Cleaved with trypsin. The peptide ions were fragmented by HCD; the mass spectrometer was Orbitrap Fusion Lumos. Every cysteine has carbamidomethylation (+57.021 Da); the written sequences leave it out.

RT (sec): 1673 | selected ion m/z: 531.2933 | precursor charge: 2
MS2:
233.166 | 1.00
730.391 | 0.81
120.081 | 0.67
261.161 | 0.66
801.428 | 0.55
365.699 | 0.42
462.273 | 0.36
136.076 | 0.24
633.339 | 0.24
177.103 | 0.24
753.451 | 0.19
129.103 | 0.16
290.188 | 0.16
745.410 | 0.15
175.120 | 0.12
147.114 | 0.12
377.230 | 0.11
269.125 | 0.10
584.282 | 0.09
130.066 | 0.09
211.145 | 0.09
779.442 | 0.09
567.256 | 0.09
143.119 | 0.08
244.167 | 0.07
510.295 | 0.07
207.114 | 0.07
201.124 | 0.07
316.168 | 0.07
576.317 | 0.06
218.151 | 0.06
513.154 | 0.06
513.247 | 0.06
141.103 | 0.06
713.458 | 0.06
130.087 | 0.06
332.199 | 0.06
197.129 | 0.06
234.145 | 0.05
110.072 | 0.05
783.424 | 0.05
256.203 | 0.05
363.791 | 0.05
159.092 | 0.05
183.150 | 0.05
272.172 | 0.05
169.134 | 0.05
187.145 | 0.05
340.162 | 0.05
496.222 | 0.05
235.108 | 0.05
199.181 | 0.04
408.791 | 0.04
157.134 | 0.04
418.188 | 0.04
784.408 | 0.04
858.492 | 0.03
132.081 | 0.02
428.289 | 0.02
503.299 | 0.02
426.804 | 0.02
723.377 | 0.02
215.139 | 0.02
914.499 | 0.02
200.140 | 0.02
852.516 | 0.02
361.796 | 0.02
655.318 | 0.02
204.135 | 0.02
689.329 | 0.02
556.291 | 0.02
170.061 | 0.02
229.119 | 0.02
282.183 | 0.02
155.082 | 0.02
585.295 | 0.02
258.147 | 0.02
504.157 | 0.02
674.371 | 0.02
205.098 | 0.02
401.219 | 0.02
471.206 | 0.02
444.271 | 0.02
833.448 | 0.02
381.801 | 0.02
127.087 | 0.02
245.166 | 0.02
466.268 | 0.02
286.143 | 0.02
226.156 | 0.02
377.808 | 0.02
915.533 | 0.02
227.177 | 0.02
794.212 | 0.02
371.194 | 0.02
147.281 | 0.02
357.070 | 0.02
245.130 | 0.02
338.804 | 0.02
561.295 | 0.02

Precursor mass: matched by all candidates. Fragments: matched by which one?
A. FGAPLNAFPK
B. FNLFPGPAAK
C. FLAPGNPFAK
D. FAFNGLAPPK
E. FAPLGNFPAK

Candidate C.

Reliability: very high, 99%
Interpreted peaks:
- y1, 147.114
- y2, 218.151
- y4, 462.273
- y5, 576.317
- y6, 633.339
- y7, 730.391
- y7²⁺, 365.699
- y8, 801.428
- y8²⁺, 401.219
- b2, 261.161
- b3, 332.199
- y1-H2O, 129.103
- y1-NH3, 130.087
- y2-H2O, 200.140
- y2-NH3, 201.124
- y8-NH3, 784.408
- a2, 233.166
- int. PG-CO, 127.087
- int. PG, 155.082
- int. PF, 245.130
- int. PGN, 269.125
- int. LAP, 282.183
- int. PFA, 316.168
- int. APGN, 340.162
- int. PGNPF, 513.247
- int. PGNPFA, 584.282
- immonium F, 120.081